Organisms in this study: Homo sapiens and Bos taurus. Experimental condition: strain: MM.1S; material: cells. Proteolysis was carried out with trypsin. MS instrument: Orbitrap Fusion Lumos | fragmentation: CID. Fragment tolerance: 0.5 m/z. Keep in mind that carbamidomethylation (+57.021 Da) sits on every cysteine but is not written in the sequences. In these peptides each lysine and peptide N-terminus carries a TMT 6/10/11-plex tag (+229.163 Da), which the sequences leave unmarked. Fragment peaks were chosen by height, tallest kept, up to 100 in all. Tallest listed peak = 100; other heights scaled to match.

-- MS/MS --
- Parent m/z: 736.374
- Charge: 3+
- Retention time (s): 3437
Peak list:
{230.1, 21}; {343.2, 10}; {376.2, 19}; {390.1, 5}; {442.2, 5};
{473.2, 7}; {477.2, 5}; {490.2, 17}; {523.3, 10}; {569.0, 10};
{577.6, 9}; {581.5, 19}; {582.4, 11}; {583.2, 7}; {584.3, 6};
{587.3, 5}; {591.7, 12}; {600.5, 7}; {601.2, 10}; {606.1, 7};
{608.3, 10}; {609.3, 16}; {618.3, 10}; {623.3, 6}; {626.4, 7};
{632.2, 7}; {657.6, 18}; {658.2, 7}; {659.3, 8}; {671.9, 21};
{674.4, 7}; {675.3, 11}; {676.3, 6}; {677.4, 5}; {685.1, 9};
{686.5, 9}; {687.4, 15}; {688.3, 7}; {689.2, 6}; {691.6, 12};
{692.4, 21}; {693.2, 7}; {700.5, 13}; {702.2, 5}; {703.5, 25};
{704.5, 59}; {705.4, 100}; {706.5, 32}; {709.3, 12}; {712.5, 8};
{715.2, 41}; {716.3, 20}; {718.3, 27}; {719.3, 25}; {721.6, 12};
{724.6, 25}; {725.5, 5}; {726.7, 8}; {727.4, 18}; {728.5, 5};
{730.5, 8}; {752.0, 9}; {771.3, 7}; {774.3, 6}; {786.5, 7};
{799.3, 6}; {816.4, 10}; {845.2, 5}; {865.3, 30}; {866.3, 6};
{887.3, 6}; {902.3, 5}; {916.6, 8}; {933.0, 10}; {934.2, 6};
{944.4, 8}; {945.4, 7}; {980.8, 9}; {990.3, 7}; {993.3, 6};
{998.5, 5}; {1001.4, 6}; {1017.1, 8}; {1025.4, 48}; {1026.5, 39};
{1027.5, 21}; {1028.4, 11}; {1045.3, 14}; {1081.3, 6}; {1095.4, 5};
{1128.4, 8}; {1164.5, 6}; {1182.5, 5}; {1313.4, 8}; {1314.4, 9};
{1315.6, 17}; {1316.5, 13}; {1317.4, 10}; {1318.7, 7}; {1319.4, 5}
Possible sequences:
* LWSSLQTHCCSQNK	secure, 99%
Modified residues: only the fixed ones
Elemental formula: C88[13C]8H153N25[15N]2O28S2
Calculated monoisotopic mass: 2206.1029 Da
Share of listed intensity explained: 36%
Backbone bonds with an ion: 11 of 13
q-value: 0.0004
Neutral mass: 2206.100 Da
Order not shown by the fragments: W2-S4
Identified fragments: 343.2: b1, 376.2: y1, 490.2: y2, 523.3: b7 2+, 591.7: b8 2+, 618.3: y3, 632.2: y8 2+, 671.9: b9 2+, 675.3: a4, 687.4: y4-H2O or y9-H2O 2+, 703.5: b4, 705.4: y4, 706.5: y4 13C, 752.0: b10 2+, 816.4: b5, 865.3: y5, 866.3: y5 13C, 933.0: y13 2+, 944.4: b6, 1025.4: y6, 1026.5: y6 13C, 1045.3: b7, 1182.5: b8